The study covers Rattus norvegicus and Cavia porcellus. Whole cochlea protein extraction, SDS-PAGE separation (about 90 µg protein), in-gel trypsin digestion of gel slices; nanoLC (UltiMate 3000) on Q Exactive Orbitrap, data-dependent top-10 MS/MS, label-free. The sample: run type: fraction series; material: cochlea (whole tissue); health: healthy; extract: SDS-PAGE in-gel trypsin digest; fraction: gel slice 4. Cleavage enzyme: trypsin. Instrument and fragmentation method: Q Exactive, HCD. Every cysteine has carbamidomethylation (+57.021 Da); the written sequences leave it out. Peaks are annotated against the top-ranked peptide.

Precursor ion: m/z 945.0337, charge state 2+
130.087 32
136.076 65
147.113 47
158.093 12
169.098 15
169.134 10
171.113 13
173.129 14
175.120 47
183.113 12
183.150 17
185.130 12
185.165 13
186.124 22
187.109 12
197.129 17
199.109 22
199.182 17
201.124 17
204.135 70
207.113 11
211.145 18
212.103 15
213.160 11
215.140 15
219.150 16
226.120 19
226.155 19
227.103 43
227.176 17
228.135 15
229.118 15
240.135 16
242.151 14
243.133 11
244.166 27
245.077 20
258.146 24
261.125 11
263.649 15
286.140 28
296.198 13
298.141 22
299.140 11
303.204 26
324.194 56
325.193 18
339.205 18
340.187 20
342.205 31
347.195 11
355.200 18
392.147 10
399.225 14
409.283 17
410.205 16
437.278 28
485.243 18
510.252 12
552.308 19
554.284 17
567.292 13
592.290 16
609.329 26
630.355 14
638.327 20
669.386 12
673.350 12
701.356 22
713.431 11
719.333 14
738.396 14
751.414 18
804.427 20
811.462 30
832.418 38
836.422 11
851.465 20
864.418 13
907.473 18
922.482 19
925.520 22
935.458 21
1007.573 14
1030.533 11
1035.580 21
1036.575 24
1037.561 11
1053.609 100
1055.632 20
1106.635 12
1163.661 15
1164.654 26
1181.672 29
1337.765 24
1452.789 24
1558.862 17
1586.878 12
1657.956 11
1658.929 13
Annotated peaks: y1 +K at 147.113; y2 +G at 204.135; y3 +V at 303.204; y7 at 713.431; y10 +PSR at 1053.609; y11 +Q at 1181.672; y13 +GV at 1337.765; y13 2+ at 669.386; y14 +D at 1452.789; b3 +(pyro)-QVL at 324.194; b4 +L at 437.278; b5 +D at 552.308; b6 +G at 609.329; b15 at 1586.878; y1-NH3 at 130.087; y2-H2O at 186.124; y2-NH3 at 187.109; y10-NH3 at 1036.575; y11-H2O at 1163.661; y11-NH3 at 1164.654; a2 at 183.113; a3 at 296.198; a4 at 409.283; a15 at 1558.862; int. LDG at 286.140; int. PEA at 298.141; int. LLD at 342.205; int. LLDG at 399.225; int. PSRPE at 567.292; int. PSRPEA at 638.327
Ranking:
1) (pyro)-QVLLDGVQPSRPEALVGK 0.99
Mods: cyclisation to pyroglutamate on the N-terminus
Mass error: +5.8 ppm
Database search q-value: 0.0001
From protein: Complement C3 (C3, P12387)
Position in protein: 304-321
Order not shown by the fragments: Q1-L3, P9-R11, P12-L15